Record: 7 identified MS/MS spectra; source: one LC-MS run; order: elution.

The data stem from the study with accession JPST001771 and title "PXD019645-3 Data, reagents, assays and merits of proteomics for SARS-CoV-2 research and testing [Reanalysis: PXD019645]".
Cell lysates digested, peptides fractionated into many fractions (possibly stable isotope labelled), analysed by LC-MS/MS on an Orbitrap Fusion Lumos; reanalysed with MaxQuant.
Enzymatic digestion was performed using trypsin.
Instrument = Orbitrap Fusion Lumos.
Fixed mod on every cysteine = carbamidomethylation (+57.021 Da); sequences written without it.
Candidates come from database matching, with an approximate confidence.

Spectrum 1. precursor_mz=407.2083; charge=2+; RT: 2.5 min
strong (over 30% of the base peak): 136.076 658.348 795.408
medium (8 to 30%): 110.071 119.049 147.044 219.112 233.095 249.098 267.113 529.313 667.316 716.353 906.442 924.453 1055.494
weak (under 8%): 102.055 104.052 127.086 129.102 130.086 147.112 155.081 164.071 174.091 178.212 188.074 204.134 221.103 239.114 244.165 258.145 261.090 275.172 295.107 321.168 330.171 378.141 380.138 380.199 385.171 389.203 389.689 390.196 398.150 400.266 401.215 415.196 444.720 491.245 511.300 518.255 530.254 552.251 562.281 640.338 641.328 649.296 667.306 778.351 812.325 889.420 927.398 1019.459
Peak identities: 127.086 = a2; 129.102 = y1-H2O; 130.086 = y1-NH3; 147.112 = y1; 155.081 = b2; 204.134 = y2; 258.145 = y3-NH3; 275.172 = y3; 321.168 = y7-H2O 2+; 330.171 = y7 2+; 390.196 = y4; 491.245 = y5; 562.281 = y6; 641.328 = y7-H2O; 649.296 = b8-H2O; 667.306 = b8; 716.353 = y8
Leading candidate: PGPATDAGK (0.90)

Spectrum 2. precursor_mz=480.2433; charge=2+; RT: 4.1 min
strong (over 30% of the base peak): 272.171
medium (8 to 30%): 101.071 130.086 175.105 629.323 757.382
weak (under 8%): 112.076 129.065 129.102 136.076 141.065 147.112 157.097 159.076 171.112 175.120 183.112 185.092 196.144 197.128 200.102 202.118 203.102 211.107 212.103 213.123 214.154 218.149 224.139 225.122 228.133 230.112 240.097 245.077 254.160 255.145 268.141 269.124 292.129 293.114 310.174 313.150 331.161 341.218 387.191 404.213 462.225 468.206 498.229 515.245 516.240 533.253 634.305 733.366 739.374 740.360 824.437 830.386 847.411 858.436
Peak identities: 101.071 = imm(Q); 175.105 = a2; 175.120 = y1; 185.092 = b2-H2O; 202.118 = internal-TQ-CO; 203.102 = b2; 212.103 = internal-TQ-H2O; 230.112 = internal-TQ; 245.077 = internal-ED; 254.160 = y2-H2O; 255.145 = y2-NH3; 272.171 = y2; 313.150 = b3-H2O; 331.161 = b3; 498.229 = y4-H2O; 516.240 = y4; 629.323 = y5; 739.374 = y6-H2O; 740.360 = y6-NH3; 757.382 = y6; 858.436 = y7
Leading candidate: TTQIEDPR (0.99)

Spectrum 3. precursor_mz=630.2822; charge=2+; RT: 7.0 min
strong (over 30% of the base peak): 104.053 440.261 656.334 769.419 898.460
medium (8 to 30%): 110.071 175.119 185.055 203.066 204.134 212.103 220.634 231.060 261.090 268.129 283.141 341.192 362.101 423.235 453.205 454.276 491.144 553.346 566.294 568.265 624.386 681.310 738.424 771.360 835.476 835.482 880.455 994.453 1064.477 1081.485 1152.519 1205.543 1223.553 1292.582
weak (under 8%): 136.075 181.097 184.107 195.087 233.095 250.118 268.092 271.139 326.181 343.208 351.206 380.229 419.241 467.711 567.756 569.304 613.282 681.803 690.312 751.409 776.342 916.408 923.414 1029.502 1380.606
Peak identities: 104.053 = imm(M); 110.071 = imm(H); 203.066 = a2; 204.134 = y2; 231.060 = b2; 341.192 = y3; 362.101 = b3; 453.205 = internal-SDLH; 454.276 = y4; 491.144 = b4; 569.304 = y5; 656.334 = y6; 751.409 = y7-H2O; 769.419 = y7; 880.455 = y8-H2O; 898.460 = y8; 1029.502 = y9
Leading candidate: DDMELSDLHGK (0.99)

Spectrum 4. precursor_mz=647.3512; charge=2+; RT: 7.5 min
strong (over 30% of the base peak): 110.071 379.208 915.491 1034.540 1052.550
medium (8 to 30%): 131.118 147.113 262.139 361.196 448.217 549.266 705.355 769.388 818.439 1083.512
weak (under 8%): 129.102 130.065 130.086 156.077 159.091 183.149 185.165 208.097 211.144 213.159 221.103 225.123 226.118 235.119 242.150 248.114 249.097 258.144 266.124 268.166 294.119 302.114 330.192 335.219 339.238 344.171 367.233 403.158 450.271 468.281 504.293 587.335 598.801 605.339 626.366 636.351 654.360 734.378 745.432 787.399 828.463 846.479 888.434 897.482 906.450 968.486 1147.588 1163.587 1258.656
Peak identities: 110.071 = imm(H); 129.102 = y1-H2O; 130.086 = y1-NH3; 147.113 = y1; 159.091 = imm(W); 183.149 = internal-PL-CO; 211.144 = internal-PL; 225.123 = b2-NH3; 235.119 = internal-HP; 242.150 = b2; 258.144 = internal-GVT; 262.139 = y2; 266.124 = internal-QH; 268.166 = internal-PLG; 302.114 = internal-WD; 361.196 = b3-H2O; 367.233 = internal-PLGV; 379.208 = b3; 403.158 = internal-TWD; 448.217 = y3; 468.281 = internal-PLGVT; 549.266 = y4; 654.360 = internal-PLGVTW; 705.355 = y6; 745.432 = b7; 818.439 = y7; 846.479 = b8; 897.482 = y8-H2O; 915.491 = y8; 1034.540 = y9-H2O; 1052.550 = y9; 1147.588 = b10; 1163.587 = y10-NH3
Leading candidate: LQHPLGVTWDK (0.99)

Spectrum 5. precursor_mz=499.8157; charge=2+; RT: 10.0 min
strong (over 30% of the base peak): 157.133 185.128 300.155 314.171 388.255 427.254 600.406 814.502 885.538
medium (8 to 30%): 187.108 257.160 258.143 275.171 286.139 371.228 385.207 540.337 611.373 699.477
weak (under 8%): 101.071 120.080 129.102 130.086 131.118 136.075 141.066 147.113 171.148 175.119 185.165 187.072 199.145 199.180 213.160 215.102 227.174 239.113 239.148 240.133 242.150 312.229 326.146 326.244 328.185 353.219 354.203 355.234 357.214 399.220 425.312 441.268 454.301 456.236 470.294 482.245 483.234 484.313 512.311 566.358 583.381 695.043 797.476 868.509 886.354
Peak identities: 101.071 = imm(Q); 129.102 = y1-H2O; 130.086 = y1-NH3; 147.113 = y1; 157.133 = a2; 171.148 = internal-VV-CO; 185.128 = b2; 185.165 = internal-VL-CO; 187.072 = internal-AD; 187.108 = internal-DV-CO; 199.145 = internal-VV; 199.180 = internal-LL-CO; 213.160 = internal-VL; 215.102 = internal-DV; 227.174 = internal-LL; 242.150 = internal-LQ; 257.160 = y2-H2O; 258.143 = y2-NH3; 275.171 = y2; 286.139 = internal-ADV; 300.155 = b3; 312.229 = internal-VVL; 314.171 = internal-DVV; 326.244 = internal-VLL; 355.234 = internal-LLQ; 371.228 = y3-NH3; 385.207 = internal-ADVV; 388.255 = y3; 399.220 = b4; 425.312 = internal-VVLL; 427.254 = internal-DVVL; 454.301 = internal-VLLQ; 484.313 = y4-NH3; 583.381 = y5-NH3; 600.406 = y5; 611.373 = b6; 699.477 = y6; 797.476 = y7-NH3; 814.502 = y7; 868.509 = y8-NH3; 885.538 = y8
Leading candidate: IADVVLLQK (0.99)

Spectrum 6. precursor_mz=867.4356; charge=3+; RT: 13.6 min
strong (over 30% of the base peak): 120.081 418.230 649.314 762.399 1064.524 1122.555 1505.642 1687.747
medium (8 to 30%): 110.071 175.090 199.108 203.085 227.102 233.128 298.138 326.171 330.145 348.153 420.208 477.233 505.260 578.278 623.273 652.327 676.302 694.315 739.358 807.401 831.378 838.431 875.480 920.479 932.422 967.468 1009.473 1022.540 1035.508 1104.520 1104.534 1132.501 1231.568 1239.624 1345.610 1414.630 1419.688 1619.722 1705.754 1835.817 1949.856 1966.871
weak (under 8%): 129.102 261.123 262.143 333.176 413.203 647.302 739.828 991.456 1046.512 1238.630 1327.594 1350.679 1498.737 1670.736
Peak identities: 110.071 = imm(H); 120.081 = imm(F); 129.102 = y1-H2O; 175.090 = a2; 203.085 = b2; 326.171 = internal-VPE; 413.203 = internal-SVPE; 418.230 = y4; 505.260 = y5; 647.302 = internal-PEVSFS; 652.327 = y6; 739.358 = y7; 838.431 = y8; 967.468 = y9; 991.456 = b10-H2O; 1009.473 = b10; 1046.512 = y10-H2O; 1064.524 = y10; 1104.534 = b11-H2O; 1122.555 = b11; 1350.679 = b13; 1419.688 = b14-H2O
Leading candidate: AMIPGDHSSIIIDSVPEVSFSPSSK (0.90)

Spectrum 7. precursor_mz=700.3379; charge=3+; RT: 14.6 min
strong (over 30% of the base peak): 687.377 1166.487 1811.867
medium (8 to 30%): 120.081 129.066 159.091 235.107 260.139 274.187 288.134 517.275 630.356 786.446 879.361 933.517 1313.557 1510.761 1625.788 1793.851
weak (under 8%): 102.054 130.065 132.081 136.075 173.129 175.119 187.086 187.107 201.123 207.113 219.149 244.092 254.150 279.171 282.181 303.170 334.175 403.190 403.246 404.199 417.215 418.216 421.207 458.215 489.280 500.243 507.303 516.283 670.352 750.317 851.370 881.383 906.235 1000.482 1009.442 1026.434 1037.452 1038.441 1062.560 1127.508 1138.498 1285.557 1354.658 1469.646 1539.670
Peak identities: 102.054 = imm(E); 120.081 = imm(F); 136.075 = imm(Y); 159.091 = imm(W); 175.119 = y1; 244.092 = internal-NE; 260.139 = a2; 274.187 = y2; 288.134 = b2; 458.215 = internal-WDR; 500.243 = y4-NH3; 517.275 = y4; 630.356 = y5; 670.352 = y6-NH3; 687.377 = y6; 786.446 = y7; 933.517 = y8; 1037.452 = b7; 1062.560 = y9; 1138.498 = a8; 1166.487 = b8; 1285.557 = a9; 1313.557 = b9; 1354.658 = y11; 1469.646 = b11; 1510.761 = y12; 1625.788 = y13; 1793.851 = y14-H2O; 1811.867 = y14
Leading candidate: TWWDRYEEFVGLNEVR (0.99)